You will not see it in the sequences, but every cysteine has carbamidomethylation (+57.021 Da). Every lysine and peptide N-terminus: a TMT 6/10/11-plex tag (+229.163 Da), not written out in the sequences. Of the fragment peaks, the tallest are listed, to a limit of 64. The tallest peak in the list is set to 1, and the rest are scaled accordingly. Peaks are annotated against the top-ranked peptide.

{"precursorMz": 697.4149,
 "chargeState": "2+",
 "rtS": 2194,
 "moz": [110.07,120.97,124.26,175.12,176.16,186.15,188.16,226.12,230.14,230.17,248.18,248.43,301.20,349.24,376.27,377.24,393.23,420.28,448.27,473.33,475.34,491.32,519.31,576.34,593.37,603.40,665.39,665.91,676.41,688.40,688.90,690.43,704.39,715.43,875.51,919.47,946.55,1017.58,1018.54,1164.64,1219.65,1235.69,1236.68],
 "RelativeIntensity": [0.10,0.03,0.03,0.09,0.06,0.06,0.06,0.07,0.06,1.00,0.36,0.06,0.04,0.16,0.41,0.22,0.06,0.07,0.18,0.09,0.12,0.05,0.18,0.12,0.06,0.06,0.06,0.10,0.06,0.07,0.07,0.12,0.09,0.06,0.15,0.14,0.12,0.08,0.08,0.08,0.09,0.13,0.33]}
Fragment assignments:
376.27  y1 +K
603.40  y3 +NL
690.43  y4 +S
875.51  y6 +QG
946.55  y7 +A
301.20  b1 +A
448.27  b2 +F
519.31  b3 +A
704.39  b5 +QG
1018.54  b8 +SNL
420.28  a2
491.32  a3
688.40  precursor-H2O 2+
688.90  precursor-NH3 2+
230.17  cleaved tag
Putative peptide: AFAQGSNLK
ID confidence: 95%
Competing matches: n/a
Elemental formula: C57[13C]8H106N14[15N]2O17 | Calculated mass: 1392.8131 Da | Mass error: +1.5 ppm | Cleavages seen: 6 of 8 | Protein: Predicted gene 17067 (Gm17067, E9Q6S4) | Observed mass: 1392.815 Da

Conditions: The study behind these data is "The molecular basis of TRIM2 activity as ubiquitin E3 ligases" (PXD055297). The study covers Homo sapiens and Mus musculus. Sample conditions: method: TMT isobaric labelling, high pH reversed-phase fractionation, nanoLC-MS/MS DDA; fraction: fraction 3. The protease used was trypsin. Ions fragmented via HCD.